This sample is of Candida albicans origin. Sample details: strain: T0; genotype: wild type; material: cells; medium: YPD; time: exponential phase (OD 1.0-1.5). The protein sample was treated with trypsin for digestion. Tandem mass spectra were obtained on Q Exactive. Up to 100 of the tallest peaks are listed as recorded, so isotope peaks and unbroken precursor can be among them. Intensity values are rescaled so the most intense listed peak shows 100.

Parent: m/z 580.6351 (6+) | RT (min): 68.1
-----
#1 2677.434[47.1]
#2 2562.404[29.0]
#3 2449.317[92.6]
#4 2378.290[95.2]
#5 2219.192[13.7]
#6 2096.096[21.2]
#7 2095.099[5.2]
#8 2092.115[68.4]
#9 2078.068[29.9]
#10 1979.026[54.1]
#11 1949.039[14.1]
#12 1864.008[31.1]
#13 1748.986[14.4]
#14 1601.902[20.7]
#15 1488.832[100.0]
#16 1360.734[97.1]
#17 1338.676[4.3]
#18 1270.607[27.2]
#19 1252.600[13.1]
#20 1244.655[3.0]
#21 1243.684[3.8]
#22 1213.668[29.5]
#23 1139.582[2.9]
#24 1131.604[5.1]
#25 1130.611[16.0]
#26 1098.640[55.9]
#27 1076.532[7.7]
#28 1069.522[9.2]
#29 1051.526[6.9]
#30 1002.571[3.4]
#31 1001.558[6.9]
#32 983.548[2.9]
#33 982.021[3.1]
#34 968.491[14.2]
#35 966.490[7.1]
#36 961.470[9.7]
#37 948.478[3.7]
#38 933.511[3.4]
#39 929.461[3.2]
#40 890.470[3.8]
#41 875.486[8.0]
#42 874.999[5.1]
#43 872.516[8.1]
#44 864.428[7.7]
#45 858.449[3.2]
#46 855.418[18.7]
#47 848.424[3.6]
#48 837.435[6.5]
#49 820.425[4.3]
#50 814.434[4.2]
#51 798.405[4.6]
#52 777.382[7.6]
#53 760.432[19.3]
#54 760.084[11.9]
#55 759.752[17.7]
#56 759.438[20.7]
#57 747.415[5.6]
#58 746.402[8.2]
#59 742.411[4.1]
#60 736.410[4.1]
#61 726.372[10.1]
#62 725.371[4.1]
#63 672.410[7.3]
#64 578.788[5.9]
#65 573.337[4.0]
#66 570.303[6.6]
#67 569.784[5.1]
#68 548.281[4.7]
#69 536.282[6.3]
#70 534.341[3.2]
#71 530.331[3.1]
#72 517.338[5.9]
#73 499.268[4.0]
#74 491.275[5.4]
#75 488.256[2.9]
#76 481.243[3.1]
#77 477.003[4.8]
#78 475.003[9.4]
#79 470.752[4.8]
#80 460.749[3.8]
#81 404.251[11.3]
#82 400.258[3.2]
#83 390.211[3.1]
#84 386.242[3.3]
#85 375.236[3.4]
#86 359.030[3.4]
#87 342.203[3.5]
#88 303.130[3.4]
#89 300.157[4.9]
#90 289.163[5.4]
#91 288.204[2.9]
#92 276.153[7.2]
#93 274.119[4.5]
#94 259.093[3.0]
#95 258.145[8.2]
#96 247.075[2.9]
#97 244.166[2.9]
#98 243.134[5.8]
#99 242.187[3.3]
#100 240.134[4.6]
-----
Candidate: MDKLTHEITSNIEEDHTKLIEEINQIKEK (confidence 99%)
Modified residues: none; Formula: C149H248N40O53S; Calculated mass: 3477.7661 Da; Bonds covered: 17 of 28; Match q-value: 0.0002; Protein: Mitochondrial 37S ribosomal protein MRPS17 (CAALFM_C400660WA, Q59SJ6); Protein positions: 127-155; Organism: Candida albicans; Stretches of unproven order: M1-D2, K3-L4, T5-H6, E13-L19, N24-Q25, E28-K29
Labelled peaks: 247.075: b2; 258.145: y2-H2O; 276.153: y2; 303.130: internal-TSN; 386.242: y3-H2O; 404.251: y3; 481.243: internal-LTHE; 488.256: b4; 517.338: y4; 569.784: b10-H2O^2; 578.788: b10^2; 726.372: b6; 742.411: y6-NH3; 759.438: y6; 855.418: b7; 872.516: y7; 968.491: b8; 983.548: y8-H2O; 1001.558: y8; 1051.526: b9-H2O; 1069.522: b9; 1130.611: y9; 1243.684: y10; 1252.600: b11-H2O; 1270.607: b11; 1949.039: y16-H2O; 2078.068: y17-H2O; 2096.096: y17